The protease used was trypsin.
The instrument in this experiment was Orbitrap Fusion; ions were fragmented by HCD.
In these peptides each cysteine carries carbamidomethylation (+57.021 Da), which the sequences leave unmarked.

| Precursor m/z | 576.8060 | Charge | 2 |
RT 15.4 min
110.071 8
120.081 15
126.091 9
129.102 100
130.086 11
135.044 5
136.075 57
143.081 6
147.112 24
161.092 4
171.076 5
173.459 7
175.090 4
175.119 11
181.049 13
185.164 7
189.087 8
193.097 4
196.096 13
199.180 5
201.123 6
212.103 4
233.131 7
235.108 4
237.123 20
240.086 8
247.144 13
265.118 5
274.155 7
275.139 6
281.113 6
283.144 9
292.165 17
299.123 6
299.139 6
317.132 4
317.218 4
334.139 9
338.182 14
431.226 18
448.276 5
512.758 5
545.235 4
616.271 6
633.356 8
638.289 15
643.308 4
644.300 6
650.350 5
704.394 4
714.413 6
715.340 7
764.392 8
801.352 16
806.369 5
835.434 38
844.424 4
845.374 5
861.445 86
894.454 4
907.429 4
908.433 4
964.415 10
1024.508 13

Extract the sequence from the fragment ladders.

Precursor at m/z 576.8060 and 2+, hence neutral mass 1151.597 Da.

y fragments, read from the C-terminus, starting with one water and one proton (19.018):
y1 147.112: +128.094 = K
y3 317.218: +170.106 = possibly A + V, or G + L/I
y? 650.350: +333.132 = possibly F + W, or M(+15.99) + W
y? 764.392: +114.042 = N
y? 861.445: +97.053 = P
y? 1024.508: +163.063 = Y
From: last y ion; to: whole peptide (MH+); difference: 128.10 = K

Start at 1.007 (a proton) and follow the b series from the N-terminus:
b2 292.165: +291.158 = possibly K + Y
b? 907.429: +615.264 = a stretch that the mass alone does not identify
End of the b ladder to MH+ - H2O: 227.17 = possibly K + V

Joining the ladders at b 907.429 and y 317.218: 71.03 = A
Joining the ladders at b 907.429 and y 147.112: 99.07 = V

Together the steps give KYPN<333.132>AVK, with each open stretch written as its mass.

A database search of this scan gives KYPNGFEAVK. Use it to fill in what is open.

GFE accounts for the 333.132 gap (calc. 333.132).
Whole peptide: calculated 1151.598 Da, measured 1151.597.

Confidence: 99%
Annotation: Imm-F at 120.081; y1-H2O at 129.102; y1-NH3 at 130.086; Imm-Y at 136.075; y1 at 147.112; b2-H2O at 274.155; b2-NH3 at 275.139; b2 at 292.165; y3 at 317.218; GFE internal at 334.139; y8++ at 431.226; y9++ at 512.758; PNGFE internal at 545.235; PNGFEA internal at 616.271; y6 at 650.350; y7 at 764.392; y8-NH3 at 844.424; y8 at 861.445; b8 at 907.429; b8 isotope at 908.433; y9 at 1024.508